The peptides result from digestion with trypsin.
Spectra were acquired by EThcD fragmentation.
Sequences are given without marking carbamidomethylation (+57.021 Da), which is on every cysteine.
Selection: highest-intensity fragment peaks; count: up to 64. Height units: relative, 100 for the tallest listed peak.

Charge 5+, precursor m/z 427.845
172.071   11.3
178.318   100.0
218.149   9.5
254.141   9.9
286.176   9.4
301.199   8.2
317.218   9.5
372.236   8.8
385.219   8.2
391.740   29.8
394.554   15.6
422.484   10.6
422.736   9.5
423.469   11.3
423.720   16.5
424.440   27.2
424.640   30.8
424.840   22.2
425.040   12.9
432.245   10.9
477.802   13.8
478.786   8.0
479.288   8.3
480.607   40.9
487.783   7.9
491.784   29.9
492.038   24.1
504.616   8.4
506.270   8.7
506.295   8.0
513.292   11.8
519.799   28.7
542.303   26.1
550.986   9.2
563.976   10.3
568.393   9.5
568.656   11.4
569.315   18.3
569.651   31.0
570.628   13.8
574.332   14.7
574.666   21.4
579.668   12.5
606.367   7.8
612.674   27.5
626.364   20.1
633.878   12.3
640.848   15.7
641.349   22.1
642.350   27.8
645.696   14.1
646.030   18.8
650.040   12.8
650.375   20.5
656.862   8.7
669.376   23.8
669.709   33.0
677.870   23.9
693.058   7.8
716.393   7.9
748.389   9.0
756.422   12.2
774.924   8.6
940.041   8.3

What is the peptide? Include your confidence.
1. GNARPIRAETDLKLPADVAK (confidence 99%)

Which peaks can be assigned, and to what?
172.071 b2, 218.149 y2, 301.199 z3, 317.218 y3, 391.740 c7^2, 424.440 precursor-NH3^5, 424.640 precursor-NH3^5 13C, 424.840 precursor-NH3^5 13C2, 425.040 precursor-NH3^5 13C3, 432.245 y4, 477.802 y9^2, 480.607 c13^3, 491.784 c9^2, 513.292 c5, 542.303 c10^2, 568.656 b16^3, 574.332 c16^3, 574.666 c16^3 13C, 579.668 y16^3, 612.674 c17^3, 641.349 y12-H2O^2, 642.350 z12^2, 645.696 c18^3, 646.030 c18^3 13C, 650.040 z18^3, 650.375 z18^3 13C, 669.376 c19^3, 669.709 c19^3 13C, 677.870 z13^2

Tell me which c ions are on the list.
c5, c7, c9, c10, c13, c16, c17, c18 and c19.

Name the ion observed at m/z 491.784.
The peak at m/z 491.784 comes from c9^2, that is, the first 9 residues (GNARPIRAE), charge 2+.

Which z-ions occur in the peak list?
z3, z12, z13 and z18.